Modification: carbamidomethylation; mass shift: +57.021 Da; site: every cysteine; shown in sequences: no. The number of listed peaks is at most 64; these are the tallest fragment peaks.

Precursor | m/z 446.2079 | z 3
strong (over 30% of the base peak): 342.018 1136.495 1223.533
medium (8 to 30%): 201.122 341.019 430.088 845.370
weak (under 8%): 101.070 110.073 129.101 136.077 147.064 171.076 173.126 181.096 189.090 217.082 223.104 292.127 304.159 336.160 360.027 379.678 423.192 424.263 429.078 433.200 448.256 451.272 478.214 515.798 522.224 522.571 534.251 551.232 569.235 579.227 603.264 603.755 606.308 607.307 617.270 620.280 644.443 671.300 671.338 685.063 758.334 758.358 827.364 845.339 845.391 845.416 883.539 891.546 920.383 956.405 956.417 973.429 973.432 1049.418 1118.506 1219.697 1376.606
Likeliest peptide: ISYQSSHTEER
Assignment confidence: firm
Other candidates: none found
Calculated monoisotopic mass: 1335.6055 Da | Precursor error: -2.7 ppm | Share of listed intensity explained: 56% | Cleavages seen: 9 of 10 | From protein: Semenogelin-2 (SEMG2, P0C7A5) | Location: 285-295 | Organism: Pongo pygmaeus | Neutral mass: 1335.602 Da | Stretches of unproven order: E10-R11
Fragment annotation: 304.159 = y2; 433.200 = y3; 534.251 = y4; 671.300 = y5; 336.160 = y5(2+); 758.334 = y6; 379.678 = y6(2+); 845.370 = y7; 423.192 = y7(2+); 973.432 = y8; 1136.495 = y9; 1223.533 = y10; 201.122 = b2; 827.364 = y7-18; 956.405 = y8-17; 478.214 = y8-18(2+); 1118.506 = y9-18; 603.264 = y10-18(2+); 603.755 = y10-17(2+); 173.126 = a2; 292.127 = int(YQ); 101.070 = imm. Q; 110.073 = imm. H; 136.077 = imm. Y

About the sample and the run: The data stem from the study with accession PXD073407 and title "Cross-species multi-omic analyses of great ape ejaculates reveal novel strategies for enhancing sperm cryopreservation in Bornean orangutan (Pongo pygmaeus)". Organisms in this study: Pan troglodytes and Pongo pygmaeus. Sample conditions: material: seminal plasma. Protease for the digest: trypsin. Tandem mass spectra were obtained on Orbitrap Fusion.